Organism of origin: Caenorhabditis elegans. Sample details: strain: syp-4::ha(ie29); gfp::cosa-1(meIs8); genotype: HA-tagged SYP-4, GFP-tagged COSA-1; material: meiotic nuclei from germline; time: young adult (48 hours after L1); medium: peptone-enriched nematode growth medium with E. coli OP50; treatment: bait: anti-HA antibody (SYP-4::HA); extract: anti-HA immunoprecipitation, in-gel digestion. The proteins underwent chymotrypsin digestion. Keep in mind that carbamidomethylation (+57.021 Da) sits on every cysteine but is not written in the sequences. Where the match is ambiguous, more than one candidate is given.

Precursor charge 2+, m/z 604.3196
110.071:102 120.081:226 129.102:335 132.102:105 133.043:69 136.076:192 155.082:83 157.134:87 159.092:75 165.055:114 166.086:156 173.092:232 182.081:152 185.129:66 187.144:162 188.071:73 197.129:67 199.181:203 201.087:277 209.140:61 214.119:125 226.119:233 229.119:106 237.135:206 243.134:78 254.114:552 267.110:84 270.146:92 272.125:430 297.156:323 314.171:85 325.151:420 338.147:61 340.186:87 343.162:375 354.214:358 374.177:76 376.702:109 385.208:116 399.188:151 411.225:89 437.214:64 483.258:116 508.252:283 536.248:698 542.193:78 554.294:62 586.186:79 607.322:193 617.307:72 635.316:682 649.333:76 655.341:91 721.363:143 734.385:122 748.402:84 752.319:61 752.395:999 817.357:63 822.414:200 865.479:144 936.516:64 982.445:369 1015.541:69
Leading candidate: EAAALPTAEHVV
Confidence: very strong
Also possible: n/a
Precursor error: +0.2 ppm
Explained intensity: 54%
Bonds covered: 8 of 11
Specificity: one end was not made by the enzyme
Residues whose order the peaks leave open: E1-A2, H10-V12
Matched peaks: {"354.21": "y3", "483.26": "y4", "554.29": "y5", "655.34": "y6", "752.40": "y7", "376.70": "y7++", "865.48": "y8", "936.52": "y9", "201.09": "b2", "272.13": "b3", "343.16": "b4", "734.39": "y7-H2O", "254.11": "b3-H2O", "325.15": "b4-H2O", "173.09": "a2", "214.12": "int. AAA", "270.15": "int. PTA", "338.15": "int. AEH", "399.19": "int. PTAE", "437.21": "int. AEHV", "536.25": "int. PTAEH", "635.32": "int. PTAEHV", "110.07": "H immonium"}